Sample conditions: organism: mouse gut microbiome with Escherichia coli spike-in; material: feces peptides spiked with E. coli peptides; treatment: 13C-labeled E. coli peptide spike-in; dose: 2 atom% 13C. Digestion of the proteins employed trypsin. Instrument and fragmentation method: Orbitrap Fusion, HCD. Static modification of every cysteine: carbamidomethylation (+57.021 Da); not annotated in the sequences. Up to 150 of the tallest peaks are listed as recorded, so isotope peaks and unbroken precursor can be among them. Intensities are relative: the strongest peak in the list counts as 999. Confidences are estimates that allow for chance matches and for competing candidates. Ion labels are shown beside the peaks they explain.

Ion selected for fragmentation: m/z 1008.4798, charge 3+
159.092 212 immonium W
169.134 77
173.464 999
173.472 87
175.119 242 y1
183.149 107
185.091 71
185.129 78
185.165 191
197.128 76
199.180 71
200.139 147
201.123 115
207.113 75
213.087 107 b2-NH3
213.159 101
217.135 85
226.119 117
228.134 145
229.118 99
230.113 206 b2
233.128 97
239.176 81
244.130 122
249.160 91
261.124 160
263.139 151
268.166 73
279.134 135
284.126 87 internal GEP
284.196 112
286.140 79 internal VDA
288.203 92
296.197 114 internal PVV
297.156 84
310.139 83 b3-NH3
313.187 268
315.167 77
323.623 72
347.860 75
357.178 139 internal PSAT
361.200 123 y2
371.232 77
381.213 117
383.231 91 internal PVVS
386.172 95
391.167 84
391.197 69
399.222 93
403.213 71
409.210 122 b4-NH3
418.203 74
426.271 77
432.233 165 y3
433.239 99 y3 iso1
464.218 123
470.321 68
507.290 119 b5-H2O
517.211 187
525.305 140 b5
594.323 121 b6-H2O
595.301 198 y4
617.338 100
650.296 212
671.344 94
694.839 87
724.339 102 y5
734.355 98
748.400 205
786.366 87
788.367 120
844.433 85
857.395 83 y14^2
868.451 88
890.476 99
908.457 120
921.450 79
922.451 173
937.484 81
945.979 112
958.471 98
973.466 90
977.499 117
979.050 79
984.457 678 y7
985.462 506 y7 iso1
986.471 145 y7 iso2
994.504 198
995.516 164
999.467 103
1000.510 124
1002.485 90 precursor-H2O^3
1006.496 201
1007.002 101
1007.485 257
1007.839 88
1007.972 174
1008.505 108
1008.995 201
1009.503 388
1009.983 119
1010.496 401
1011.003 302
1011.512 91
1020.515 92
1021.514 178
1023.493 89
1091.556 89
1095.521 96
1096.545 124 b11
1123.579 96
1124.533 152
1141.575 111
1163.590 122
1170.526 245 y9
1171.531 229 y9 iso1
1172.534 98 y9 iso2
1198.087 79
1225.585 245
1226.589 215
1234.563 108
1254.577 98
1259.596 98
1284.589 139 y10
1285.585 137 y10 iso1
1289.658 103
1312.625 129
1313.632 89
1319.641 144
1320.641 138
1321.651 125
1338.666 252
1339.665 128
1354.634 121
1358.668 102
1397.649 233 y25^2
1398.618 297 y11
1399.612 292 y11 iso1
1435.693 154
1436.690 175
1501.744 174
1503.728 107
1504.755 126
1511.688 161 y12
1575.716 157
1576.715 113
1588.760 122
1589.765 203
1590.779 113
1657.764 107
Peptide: QTPVVSPSATQVDAMLNNGEPYEYAWR (almost certain)
Formula: C133H199N35O44S
Calculated mass: 3022.4131 Da
Explained intensity: 28%
Backbone bonds with an ion: 14 of 26
Precursor neutral mass: 3022.418 Da